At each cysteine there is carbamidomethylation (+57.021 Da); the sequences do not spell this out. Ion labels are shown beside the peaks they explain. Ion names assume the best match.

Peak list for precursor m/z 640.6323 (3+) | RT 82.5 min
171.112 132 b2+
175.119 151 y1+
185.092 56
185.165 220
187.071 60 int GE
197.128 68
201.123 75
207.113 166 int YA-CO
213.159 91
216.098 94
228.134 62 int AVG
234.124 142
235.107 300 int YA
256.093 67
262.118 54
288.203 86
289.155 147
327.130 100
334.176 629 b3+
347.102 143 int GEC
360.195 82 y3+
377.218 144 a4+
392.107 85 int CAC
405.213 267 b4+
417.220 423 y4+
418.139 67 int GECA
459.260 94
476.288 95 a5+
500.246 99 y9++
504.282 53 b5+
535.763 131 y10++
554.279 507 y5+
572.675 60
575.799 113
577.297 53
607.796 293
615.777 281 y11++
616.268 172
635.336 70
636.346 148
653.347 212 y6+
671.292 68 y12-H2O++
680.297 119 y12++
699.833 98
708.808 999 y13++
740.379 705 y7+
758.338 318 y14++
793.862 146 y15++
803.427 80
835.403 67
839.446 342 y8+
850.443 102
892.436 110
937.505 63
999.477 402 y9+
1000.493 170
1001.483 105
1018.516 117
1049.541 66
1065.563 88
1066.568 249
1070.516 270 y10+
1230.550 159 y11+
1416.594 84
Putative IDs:
* GLYAVGECACVSVHGANR - 0.99
Modifications: only the fixed ones | Mass error: -1.4 ppm | Backbone bonds with an ion: 15 of 17 | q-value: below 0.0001 | Protein match: Succinate dehydrogenase flavoprotein subunit (frdA, O66855) | Species: Aquifex aeolicus | Measured neutral mass: 1918.875 Da

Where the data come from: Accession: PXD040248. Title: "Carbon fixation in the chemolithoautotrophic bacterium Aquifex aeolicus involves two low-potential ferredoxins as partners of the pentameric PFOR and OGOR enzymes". The origin of the sample is Aquifex aeolicus. Recorded for this sample: strain: VF5; material: cells; medium: SME mineral medium with thiosulfate under H2/CO2; time: late exponential phase; extract: total protein extract (5% SDS), S-Trap digestion. Proteolytic enzyme: trypsin. Mass spectrometer Q Exactive, fragmentation HCD.